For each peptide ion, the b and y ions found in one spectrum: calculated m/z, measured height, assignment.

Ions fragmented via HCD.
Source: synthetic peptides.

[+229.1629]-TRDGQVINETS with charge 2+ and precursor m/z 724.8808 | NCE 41
106.050[10] (y1)
207.098[21] (y2)
331.218[5] (b1)
394.217[69] (b5^2+)
443.751[67] (b6^2+)
487.319[9] (b2)
500.293[50] (b7^2+)
557.314[100] (b8^2+)
602.346[17] (b3)
621.836[38] (b9^2+)
659.367[23] (b4)
672.359[5] (b10^2+)
787.426[57] (b5)
886.494[53] (b6)
999.578[14] (b7)
1113.621[20] (b8)
1118.544[3] (y10)
1242.664[5] (b9)

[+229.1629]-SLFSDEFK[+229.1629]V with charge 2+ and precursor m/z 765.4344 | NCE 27
317.202[28] (b1)
430.286[37] (b2)
475.344[15] (y2)
577.355[28] (b3)
622.413[28] (y3)
664.387[11] (b4)
706.895[100] (b8^2+)
751.455[73] (y4)
779.414[82] (b5)
866.482[11] (y5)
908.456[25] (b6)
953.514[32] (y6)
1055.525[9] (b7)
1100.583[25] (y7)
1213.667[15] (y8)

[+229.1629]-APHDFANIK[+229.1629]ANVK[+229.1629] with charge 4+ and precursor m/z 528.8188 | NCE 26
268.163[45] (b3^2+)
301.207[7] (b1)
325.677[100] (b4^2+)
376.276[30] (y1)
398.260[7] (b2)
399.211[55] (b5^2+)
434.729[50] (b6^2+)
475.344[14] (y2)
484.950[33] (b9^3+)
488.310[5] (y9^3+)
491.751[43] (b7^2+)
508.629[29] (b10^3+)
509.345[63] (y5^2+)
526.652[4] (y10^3+)
535.319[13] (b3)
546.644[20] (b11^3+)
548.293[17] (b8^2+)
565.887[20] (y6^2+)
579.666[13] (b12^3+)
589.387[13] (y3)
622.908[80] (y7^2+)
650.346[5] (b4)
658.427[70] (y8^2+)
660.424[16] (y4)
731.961[54] (y9^2+)
789.474[43] (y10^2+)